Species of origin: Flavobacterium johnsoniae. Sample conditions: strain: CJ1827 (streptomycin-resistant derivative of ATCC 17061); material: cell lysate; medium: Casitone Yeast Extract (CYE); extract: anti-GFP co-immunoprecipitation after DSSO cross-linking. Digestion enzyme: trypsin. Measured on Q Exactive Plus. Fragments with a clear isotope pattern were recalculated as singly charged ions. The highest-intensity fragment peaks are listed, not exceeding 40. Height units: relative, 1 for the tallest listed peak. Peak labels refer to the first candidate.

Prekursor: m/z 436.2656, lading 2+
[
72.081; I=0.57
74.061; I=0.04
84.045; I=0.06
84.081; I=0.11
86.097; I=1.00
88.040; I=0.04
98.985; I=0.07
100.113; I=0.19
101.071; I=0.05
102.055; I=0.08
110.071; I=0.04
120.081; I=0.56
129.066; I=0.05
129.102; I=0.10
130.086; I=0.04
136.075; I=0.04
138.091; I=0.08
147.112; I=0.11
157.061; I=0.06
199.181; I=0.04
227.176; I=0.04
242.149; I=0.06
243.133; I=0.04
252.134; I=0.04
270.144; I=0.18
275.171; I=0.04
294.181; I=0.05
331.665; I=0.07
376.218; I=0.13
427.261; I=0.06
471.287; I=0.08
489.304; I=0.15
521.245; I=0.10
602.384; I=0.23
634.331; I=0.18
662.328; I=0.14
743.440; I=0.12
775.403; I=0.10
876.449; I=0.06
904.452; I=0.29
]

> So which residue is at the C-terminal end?
The residue is lysine (K).

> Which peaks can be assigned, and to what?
{"74.06": "T immonium", "84.05": "Q-NH3 immonium", "84.08": "K-NH3 immonium", "86.10": "L/I immonium", "101.07": "Q immonium", "129.07": "a1", "129.10": "y1-H2O", "130.09": "y1-NH3", "147.11": "y1", "157.06": "b1", "199.18": "internal LL-CO", "227.18": "internal LL", "242.15": "a2", "252.13": "b2-H2O", "270.14": "b2", "275.17": "y2", "376.22": "y3", "427.26": "parent-H2O 2+", "471.29": "y4-H2O", "489.30": "y4", "602.38": "y5"}

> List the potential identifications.
1. [Formyl]-QLLLTQK	high, 85%

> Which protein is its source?
RagB/SusD domain protein (Fjoh_0404, A5FMX2), residues 108 to 114.

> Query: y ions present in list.
y1, y2, y3, y4 and y5.